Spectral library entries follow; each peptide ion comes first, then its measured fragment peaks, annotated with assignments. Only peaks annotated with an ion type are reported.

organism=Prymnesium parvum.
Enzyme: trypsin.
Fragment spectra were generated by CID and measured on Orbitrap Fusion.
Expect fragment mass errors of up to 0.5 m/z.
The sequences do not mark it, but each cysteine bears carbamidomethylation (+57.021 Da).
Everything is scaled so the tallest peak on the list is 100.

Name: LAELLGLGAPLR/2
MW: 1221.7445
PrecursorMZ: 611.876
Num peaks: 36
185.21 3 b2
314.19 6 b3
385.28 73 y3
386.33 9 y3 13C
399.22 3 a4
427.26 14 b4
428.44 3 b4 13C
456.32 54 y4
457.29 6 y4 13C
512.34 8 a5
513.35 100 y5
514.33 19 y5 13C
519.82 4 y10^2+
540.35 51 b5
541.33 10 b5 13C
579.28 2 b6-H2O
597.37 16 b6
598.46 4 b6 13C
602.83 7 precursor-H2O^2+
626.41 16 y6
627.42 4 y6 13C
682.42 6 a7
683.47 82 y7
684.44 25 y7 13C
692.50 4 b7-H2O
710.46 64 b7
711.45 16 b7 13C
749.40 3 b8-H2O
767.46 34 b8
768.47 11 b8 13C
796.55 15 y8
797.56 5 y8 13C
820.56 4 b9-H2O
838.51 44 b9
839.53 17 b9 13C
909.65 5 y9
Match confidence: near certain, 99%

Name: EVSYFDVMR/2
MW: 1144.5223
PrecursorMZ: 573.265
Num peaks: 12
175.11 12 y1
229.23 15 b2
306.18 36 y2
459.16 18 y7^2+
461.18 40 b4-H2O
520.27 63 y4
564.28 60 precursor-H2O^2+
667.34 100 y5
723.29 12 b6-H2O
822.36 33 b7-H2O
830.46 17 y6
917.42 39 y7
Match confidence: near certain, 99%

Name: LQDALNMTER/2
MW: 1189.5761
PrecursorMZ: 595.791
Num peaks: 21
225.14 14 b2-NH3
242.19 31 b2
357.17 19 b3
405.16 19 y3
411.23 8 b4-NH3
428.25 18 b4
536.24 17 y4
539.23 11 y9^2+
541.15 8 b5
587.25 80 precursor-H2O^2+
650.35 48 y5
651.33 10 y5 13C
763.33 18 y6
764.43 8 y6 13C
769.37 7 b7-NH3
786.41 11 b7
834.39 20 y7
835.39 11 y7 13C
949.56 100 y8
950.46 44 y8 13C
1016.56 8 b9
Match confidence: near certain, 99%